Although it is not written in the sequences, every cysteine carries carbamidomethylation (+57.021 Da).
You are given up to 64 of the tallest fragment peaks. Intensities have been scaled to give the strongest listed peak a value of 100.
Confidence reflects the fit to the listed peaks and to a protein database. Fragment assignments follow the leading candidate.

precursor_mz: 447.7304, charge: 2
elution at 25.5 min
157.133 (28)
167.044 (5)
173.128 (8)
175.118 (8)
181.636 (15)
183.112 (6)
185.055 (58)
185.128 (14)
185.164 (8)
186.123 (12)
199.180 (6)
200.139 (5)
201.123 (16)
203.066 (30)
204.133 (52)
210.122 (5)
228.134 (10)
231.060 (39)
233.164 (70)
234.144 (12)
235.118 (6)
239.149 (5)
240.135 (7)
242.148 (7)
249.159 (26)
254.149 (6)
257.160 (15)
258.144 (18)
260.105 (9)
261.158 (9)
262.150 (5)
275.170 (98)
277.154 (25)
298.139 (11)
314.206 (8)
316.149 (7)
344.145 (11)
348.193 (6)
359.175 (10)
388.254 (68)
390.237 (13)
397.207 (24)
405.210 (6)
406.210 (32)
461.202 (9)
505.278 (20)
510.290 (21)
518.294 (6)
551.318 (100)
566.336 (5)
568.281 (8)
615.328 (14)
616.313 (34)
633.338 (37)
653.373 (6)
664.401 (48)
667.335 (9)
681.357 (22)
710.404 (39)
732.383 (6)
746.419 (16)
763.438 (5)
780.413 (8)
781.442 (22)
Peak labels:
- 186.123: y2-H2O
- 203.066: a2
- 204.133: y2
- 231.060: b2
- 242.148: LAG internal
- 257.160: y3-H2O
- 258.144: y3-NH3
- 275.170: y3
- 316.149: a3
- 344.145: b3
- 348.193: YLA internal
- 388.254: y4
- 390.237: LYL internal
- 405.210: YLAG internal
- 551.318: y5
- 664.401: y6
Putative peptide: DDLYLAGK (99%)
Chemical formula: C40H63N9O14 | Monoisotopic mass: 893.4494 Da | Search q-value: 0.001 | Order not shown by the fragments: G7-K8
Apparently also in the isolation window: LASIIYSK [z=2] - b2 185.128, y2 234.144, y3 397.207, y4 510.290, y6 710.404, y7 781.442

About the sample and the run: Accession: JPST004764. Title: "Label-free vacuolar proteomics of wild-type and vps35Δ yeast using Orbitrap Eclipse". Source species: Saccharomyces cerevisiae. The protease used was trypsin. The mass spectrometer used was Orbitrap Eclipse, with HCD as the fragmentation method.